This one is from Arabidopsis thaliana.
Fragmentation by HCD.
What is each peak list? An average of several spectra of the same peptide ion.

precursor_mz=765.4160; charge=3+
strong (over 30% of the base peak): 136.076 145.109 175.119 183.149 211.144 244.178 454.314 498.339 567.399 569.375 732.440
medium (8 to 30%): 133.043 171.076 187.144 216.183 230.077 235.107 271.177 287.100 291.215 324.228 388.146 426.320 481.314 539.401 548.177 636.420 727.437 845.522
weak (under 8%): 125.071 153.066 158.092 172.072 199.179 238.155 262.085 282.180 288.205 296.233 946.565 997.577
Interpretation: [iTRAQ4plex]-VPIIC[Carbamidomethyl]TGNDFSTLYAPLIR
Match confidence: near certain
Close rivals: n/a
Calculated monoisotopic mass: 2293.2262 Da
Matched intensity: 88%
Protein match: Ribulose bisphosphate carboxylase/oxygenase activase, chloroplastic (RCA, P10896)
Stretches of unproven order: P2-I3, C5-S11, P16-L17
Ion assignments:
454.314 → b3
211.144 → internal PI
732.440 → y6
145.109 → cleaved tag
183.149 → internal PI-CO
244.178 → b1
498.339 → y4
175.119 → y1
567.399 → b4
569.375 → y5
136.076 → immonium Y
324.228 → internal PII
235.107 → internal FS
481.314 → y4-NH3
216.183 → a1
388.146 → internal TGND
426.320 → a3
539.401 → a4
133.043 → immonium C(cam)
845.522 → y7
287.100 → internal GND
271.177 → y2-NH3
230.077 → internal ND
262.085 → internal C[Carbamidomethyl]T
946.565 → y8
158.092 → y1-NH3
282.180 → internal APL
288.205 → y2
172.072 → internal GN